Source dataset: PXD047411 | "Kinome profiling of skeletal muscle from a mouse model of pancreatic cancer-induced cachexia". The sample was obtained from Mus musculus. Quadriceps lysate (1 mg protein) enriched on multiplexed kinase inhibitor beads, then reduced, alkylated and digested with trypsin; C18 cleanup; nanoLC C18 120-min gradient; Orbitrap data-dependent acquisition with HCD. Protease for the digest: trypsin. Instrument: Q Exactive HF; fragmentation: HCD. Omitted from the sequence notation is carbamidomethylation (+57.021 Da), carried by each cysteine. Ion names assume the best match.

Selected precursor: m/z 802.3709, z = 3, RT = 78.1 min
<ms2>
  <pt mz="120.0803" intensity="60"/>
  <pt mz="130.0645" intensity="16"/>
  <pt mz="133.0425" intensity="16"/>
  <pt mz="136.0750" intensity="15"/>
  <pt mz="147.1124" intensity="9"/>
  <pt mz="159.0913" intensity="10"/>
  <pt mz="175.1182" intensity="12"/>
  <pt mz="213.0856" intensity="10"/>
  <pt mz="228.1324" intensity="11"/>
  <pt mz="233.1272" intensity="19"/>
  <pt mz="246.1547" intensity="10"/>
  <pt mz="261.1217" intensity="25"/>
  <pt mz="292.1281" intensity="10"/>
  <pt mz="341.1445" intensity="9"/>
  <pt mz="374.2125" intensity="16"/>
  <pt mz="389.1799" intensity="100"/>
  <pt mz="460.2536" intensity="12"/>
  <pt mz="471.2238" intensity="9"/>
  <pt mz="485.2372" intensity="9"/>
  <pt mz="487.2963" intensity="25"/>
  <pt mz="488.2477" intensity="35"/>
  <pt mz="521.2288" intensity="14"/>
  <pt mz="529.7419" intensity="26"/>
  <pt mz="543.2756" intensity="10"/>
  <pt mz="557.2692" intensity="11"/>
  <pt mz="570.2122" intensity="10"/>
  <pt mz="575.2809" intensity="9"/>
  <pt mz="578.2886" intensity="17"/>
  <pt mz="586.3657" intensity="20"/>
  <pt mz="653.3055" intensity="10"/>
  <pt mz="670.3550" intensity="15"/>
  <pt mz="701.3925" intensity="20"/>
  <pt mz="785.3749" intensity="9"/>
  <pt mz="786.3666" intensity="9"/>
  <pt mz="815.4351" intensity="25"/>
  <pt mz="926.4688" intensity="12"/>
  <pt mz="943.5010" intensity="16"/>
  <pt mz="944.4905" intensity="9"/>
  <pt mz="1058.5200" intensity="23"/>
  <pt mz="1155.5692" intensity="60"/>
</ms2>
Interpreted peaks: 175.1182 y1; 246.1547 y2; 374.2125 y3; 487.2963 y4; 586.3657 y5; 701.3925 y6; 815.4351 y7; 943.5010 y8; 1058.5200 y9; 1155.5692 y10; 578.2886 y10(2+); 292.1281 b2; 926.4688 y8-NH3; 653.3055 b5-NH3; 213.0856 internal PD; 341.1445 internal PDQ; 570.2122 internal PDQND; 120.0803 F immonium; 133.0425 C(cam) immonium; 136.0750 Y immonium; 159.0913 W immonium
Best hit: QYLHQWSCFPDQNDVIQAR
Match confidence: 99%
Modifications: only the fixed ones
Formula: C106H153N31O32S
Calculated monoisotopic mass: 2404.1019 Da
Intensity explained: 53%
Cleavages seen: 11 of 18
Taxon: Mus musculus
Neutral mass: 2404.091 Da